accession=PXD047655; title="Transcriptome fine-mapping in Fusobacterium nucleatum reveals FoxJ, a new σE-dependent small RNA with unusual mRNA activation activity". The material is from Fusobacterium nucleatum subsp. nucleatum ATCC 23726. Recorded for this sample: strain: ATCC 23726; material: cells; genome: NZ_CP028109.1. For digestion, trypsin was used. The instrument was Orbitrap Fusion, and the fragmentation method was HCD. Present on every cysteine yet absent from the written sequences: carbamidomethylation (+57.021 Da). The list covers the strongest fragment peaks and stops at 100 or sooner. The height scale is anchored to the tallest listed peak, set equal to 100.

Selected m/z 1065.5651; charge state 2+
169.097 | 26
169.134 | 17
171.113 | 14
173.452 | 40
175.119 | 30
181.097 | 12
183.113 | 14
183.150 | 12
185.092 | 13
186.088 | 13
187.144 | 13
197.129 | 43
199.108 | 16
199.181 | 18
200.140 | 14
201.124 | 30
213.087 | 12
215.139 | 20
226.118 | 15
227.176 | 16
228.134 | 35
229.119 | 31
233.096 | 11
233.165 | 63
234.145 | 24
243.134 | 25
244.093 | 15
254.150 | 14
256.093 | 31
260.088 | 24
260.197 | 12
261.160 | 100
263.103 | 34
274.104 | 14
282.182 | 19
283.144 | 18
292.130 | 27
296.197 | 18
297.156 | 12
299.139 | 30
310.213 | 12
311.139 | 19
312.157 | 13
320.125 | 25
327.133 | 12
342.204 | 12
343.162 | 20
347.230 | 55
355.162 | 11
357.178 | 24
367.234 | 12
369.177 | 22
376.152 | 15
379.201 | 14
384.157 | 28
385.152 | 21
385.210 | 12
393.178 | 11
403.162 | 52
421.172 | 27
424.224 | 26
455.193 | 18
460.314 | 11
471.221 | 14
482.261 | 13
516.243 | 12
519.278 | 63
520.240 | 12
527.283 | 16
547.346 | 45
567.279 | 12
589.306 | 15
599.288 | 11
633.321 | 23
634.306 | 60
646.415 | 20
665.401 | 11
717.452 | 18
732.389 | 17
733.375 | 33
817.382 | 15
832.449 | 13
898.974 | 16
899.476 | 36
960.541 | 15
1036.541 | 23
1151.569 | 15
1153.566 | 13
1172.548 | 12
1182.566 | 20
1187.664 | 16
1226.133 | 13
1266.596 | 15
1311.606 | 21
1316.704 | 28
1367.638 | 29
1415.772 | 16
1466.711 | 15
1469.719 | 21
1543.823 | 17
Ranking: {"IFYYGAVENLNEAVSILSK": "confident"}
Chemical formula: C99H152N22O30; Error: +5.2 ppm; Intensity explained: 30%; Bond coverage: 13 of 18; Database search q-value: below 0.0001; Protein: Polyprenyl synthetase (HMPREF0397_1654, D5REL9); Order not fixed by the main ion series: I1-F2, G5-A6, N9-L10, N11-E12, S18-K19
Assigned peaks: 261.160: b2, 233.165: a2, 347.230: y3, 547.346: y5, 228.134: internal GAV, 1316.704: y12, 384.157: internal YYG, 292.130: internal YGA, 424.224: b3, 234.145: y2, 357.178: internal ENL, 343.162: internal VEN, 646.415: y6, 717.452: y7, 455.193: internal YYGA, 1543.823: y15, 1187.664: y11, 1415.772: y13, 960.541: y9, 1466.711: b13-H2O, 471.221: internal ENLN, 1153.566: b10-NH3, 460.314: y4